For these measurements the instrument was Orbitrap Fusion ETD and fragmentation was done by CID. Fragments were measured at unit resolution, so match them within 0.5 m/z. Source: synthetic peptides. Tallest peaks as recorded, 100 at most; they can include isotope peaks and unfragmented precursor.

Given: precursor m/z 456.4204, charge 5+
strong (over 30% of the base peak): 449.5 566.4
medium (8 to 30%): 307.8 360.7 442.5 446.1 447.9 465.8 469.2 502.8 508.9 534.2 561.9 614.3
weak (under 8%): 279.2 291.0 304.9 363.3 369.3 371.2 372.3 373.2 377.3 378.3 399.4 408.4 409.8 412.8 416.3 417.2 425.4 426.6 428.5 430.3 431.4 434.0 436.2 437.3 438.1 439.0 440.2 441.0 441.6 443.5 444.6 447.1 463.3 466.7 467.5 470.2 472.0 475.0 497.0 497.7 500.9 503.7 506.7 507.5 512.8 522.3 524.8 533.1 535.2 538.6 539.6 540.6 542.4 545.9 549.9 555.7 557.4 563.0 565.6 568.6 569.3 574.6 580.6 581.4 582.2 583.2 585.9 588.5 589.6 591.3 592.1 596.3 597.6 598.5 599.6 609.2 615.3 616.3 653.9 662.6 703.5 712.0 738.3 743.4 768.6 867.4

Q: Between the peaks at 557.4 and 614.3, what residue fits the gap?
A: The gap is 56.9, which matches glycine (G), residue mass 57.0.

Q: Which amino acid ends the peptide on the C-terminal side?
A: Lysine, symbol K.

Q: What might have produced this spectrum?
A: QEHSGSEEAQKPNLEGSVSHK 99%

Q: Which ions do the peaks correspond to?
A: y3 at 371.2; y5 at 557.4; y6 at 614.3; y6^2 at 307.8; y7 at 743.4; y10^2 at 534.2; y13^3 at 465.8; y14^3 at 508.9; y6 13C at 615.3

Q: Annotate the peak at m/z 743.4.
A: Ion: y7. m/z: 743.4. Corresponds to the last 7 residues (EGSVSHK), charge 1+.

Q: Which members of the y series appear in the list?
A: y3, y5, y6, y7, y10, y13 and y14.